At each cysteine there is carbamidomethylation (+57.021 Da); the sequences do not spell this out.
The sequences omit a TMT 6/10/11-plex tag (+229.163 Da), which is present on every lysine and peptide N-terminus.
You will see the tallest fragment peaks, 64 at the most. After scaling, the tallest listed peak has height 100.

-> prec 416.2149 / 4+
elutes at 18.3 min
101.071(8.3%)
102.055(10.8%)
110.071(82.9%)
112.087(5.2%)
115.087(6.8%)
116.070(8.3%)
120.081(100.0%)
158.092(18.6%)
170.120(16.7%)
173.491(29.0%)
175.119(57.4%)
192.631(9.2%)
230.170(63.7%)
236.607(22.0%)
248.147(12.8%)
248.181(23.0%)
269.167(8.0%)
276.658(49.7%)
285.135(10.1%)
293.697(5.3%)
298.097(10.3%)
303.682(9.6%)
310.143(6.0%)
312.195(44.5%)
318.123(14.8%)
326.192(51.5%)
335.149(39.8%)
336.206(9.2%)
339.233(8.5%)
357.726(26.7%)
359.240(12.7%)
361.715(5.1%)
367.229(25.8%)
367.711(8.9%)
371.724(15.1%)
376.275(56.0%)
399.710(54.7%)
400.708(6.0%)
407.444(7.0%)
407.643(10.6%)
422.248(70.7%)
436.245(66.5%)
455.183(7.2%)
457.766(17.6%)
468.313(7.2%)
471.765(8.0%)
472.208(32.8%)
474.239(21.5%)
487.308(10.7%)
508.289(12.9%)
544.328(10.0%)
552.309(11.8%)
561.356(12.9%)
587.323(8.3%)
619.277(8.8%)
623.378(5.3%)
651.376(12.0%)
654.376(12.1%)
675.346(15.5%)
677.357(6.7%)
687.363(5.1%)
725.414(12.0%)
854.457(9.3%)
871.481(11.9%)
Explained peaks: y1+ +R 175.119, y2+ +C 335.149, y3+ +H 472.208, y3++ 236.607, y4+ +F 619.277, y4++ 310.143, b4++ 336.206, b5++ +A 371.724, b6+ +E 871.481, b6++ 436.245, b7++ +A 471.765, y1-NH3+ 158.092, y2-NH3+ 318.123, y3-NH3+ 455.183, b2-NH3+ 468.313, b4-NH3+ 654.376, b5-NH3+ 725.414, b6-NH3+ 854.457, Imm-E 102.055, Imm-H 110.071, Imm-R-NH3 112.087, Imm-F 120.081, tag ion 230.170
What it could be:
1) VREGAEATFHCR | 0.99
Mods: only the fixed ones | Elemental formula: C67[13C]4H113N22[15N]O21S | Theoretical neutral mass: 1660.8307 Da | Precursor mass error: -0.1 ppm | Share of listed intensity explained: 45% | Bond coverage: 8 of 11 | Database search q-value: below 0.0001

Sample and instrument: Sampled organism(s): Sus scrofa domesticus. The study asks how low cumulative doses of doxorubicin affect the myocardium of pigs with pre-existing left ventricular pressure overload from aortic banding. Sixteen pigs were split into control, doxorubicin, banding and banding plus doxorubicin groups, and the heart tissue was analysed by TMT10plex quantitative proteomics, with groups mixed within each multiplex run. Conditions of this sample: strain: Large White; material: myocardial tissue. The digest was prepared with trypsin. MS/MS on Orbitrap Fusion, fragmentation by HCD.